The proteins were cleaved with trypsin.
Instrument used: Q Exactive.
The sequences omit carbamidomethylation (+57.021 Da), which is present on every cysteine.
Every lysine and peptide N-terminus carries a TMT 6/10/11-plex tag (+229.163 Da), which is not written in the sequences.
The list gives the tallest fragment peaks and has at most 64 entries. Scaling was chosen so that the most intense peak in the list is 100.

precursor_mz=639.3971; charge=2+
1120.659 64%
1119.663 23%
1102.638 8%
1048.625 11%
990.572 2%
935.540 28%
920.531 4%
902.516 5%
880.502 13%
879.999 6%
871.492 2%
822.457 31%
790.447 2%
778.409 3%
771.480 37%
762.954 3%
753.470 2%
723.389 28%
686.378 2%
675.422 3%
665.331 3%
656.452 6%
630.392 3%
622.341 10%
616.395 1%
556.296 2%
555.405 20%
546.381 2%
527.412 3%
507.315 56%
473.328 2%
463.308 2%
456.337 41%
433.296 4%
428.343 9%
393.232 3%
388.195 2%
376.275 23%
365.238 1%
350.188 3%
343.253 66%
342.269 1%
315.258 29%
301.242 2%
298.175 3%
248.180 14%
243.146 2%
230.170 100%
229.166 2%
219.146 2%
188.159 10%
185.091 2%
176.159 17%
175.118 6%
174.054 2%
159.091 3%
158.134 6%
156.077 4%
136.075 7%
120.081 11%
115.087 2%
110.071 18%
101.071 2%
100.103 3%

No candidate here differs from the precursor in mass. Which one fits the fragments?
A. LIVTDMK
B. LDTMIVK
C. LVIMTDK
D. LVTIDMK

A, which is LIVTDMK.

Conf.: 0.99
Ion assignments: 230.170 whole tag, 343.253 b1, 507.315 y2, 456.337 b2, 771.480 b5, 822.457 y5, 315.258 a1, 723.389 y4, 935.540 y6, 376.275 y1, 555.405 b3, 622.341 y3, 428.343 a2, 656.452 b4, 902.516 b6, 630.392 p-H2O 2+, 527.412 a3, 753.470 b5-H2O